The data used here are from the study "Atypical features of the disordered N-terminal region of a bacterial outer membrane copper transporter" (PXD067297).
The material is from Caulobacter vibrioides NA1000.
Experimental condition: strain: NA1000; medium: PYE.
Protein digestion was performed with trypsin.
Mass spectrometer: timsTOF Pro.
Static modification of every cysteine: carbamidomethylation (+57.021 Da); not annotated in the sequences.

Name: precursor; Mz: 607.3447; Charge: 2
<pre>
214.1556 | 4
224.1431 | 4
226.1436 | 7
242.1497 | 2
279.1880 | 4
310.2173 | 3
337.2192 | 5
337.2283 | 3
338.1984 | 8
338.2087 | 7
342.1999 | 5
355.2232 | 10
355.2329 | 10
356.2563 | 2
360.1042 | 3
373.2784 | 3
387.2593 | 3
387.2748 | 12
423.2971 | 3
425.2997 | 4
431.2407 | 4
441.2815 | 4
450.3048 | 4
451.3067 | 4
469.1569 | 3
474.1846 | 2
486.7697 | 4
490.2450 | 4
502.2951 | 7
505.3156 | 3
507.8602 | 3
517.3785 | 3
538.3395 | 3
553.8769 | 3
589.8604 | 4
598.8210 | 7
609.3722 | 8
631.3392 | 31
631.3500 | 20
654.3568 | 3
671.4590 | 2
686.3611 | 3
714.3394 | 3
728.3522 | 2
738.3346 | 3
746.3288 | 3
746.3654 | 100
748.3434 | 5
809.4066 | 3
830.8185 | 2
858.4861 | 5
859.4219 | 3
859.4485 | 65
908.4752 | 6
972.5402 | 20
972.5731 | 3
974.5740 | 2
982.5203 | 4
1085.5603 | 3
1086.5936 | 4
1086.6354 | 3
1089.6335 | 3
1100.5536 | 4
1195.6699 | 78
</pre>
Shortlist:
1. QLLIN(+0.98)EDVLR [confident]
PTMs: deamidation on N5
Chemical formula: C53H92N14O18
Matched intensity: 52%
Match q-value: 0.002
Source protein: Small ribosomal subunit protein bS6 (rpsF, B8GVN6)
Measured neutral mass: 1212.675 Da
Fragment assignments: 214.1556 (a2), 242.1497 (b2), 337.2192 (b3-H2O), 338.2087 (b3-NH3), 342.1999 (LIN(+0.98) internal), 355.2329 (b3), 360.1042 (N(+0.98)ED internal), 387.2748 (y3), 450.3048 (b4-H2O), 486.7697 (y8 2+), 502.2951 (y4), 631.3392 (y5), 728.3522 (y6-H2O), 746.3654 (y6), 809.4066 (b7-H2O), 859.4485 (y7), 908.4752 (b8-H2O), 972.5402 (y8)